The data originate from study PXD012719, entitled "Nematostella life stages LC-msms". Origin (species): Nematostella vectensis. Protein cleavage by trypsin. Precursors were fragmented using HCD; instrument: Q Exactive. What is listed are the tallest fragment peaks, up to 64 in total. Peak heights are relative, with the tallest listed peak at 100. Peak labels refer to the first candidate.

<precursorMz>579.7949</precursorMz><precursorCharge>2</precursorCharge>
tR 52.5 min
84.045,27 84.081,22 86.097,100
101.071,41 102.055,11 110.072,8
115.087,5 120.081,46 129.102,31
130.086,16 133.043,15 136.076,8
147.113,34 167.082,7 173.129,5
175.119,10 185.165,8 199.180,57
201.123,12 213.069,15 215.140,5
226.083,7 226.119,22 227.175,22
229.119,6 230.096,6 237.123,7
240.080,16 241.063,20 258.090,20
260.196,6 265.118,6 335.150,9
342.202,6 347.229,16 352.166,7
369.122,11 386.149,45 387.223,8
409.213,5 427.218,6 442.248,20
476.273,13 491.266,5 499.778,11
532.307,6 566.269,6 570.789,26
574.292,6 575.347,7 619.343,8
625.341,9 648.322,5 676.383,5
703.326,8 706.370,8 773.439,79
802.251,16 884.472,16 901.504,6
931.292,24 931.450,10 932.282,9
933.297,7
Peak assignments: y1 147.11; y2 260.20; y3 347.23; y4 476.27; y5 575.35; y6 676.38; y7 773.44; y7(2+) 387.22; y8 901.50; y9(2+) 499.78; b2 258.09; b3 386.15; y1-H2O 129.10; y1-NH3 130.09; y8-NH3 884.47; y8-H2O(2+) 442.25; y9-NH3(2+) 491.27; b2-H2O 240.08; b3-NH3 369.12; a1 133.04; a2 230.10; prec-H2O(2+) 570.79; int TV-CO 173.13; int TV 201.12; int PQ 226.12; int VE 229.12; int PTVE 427.22; imm. E-H2O 84.05; imm. K-NH3 84.08; imm. L/I 86.10; imm. Q 101.07; imm. E 102.06
Possible sequences:
  C[+57.0215]PQPTVESLK, 99%
Formula: C49H83N13O17S; Theoretical neutral mass: 1157.5751 Da; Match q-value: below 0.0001; Species: Nematostella vectensis; Order taken from the database: none